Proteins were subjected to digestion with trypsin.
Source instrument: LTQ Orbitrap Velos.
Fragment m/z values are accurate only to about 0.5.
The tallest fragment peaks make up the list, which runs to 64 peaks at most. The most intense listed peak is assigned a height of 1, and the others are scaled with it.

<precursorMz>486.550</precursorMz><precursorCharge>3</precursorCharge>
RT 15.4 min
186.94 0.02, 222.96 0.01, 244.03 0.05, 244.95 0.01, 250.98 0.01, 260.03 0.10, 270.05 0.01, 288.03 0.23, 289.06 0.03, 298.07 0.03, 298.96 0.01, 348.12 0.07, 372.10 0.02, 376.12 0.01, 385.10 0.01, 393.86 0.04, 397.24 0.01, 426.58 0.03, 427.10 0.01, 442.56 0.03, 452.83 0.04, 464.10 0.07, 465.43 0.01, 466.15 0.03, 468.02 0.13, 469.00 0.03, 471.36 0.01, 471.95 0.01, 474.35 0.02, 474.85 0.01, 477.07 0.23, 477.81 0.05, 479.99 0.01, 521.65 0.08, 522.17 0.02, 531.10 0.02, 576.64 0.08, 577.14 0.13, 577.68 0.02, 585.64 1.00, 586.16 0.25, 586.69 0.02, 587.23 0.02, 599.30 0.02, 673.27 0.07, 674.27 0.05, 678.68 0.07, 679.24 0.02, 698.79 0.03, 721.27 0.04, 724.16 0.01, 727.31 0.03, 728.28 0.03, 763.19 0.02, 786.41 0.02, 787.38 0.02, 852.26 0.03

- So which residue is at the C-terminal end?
  Lysine, symbol K.

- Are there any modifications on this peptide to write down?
  Modifications to report: none.

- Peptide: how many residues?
  The peptide is 12 residues long.

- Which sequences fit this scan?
  TWQDCEYKDAAK 0.99

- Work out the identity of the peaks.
  a2+ 260.03 | b2+ 288.03 | y9++ 521.65 | b4+ 531.10 | y10++ 586.16

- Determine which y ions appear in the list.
  y9 and y10.

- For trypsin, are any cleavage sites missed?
  1 missed: after K8.

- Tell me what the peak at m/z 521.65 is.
  Ion y9++ is the peak at m/z 521.65: the last 9 residues (DCEYKDAAK), charge 2+.

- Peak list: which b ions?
  b2 and b4.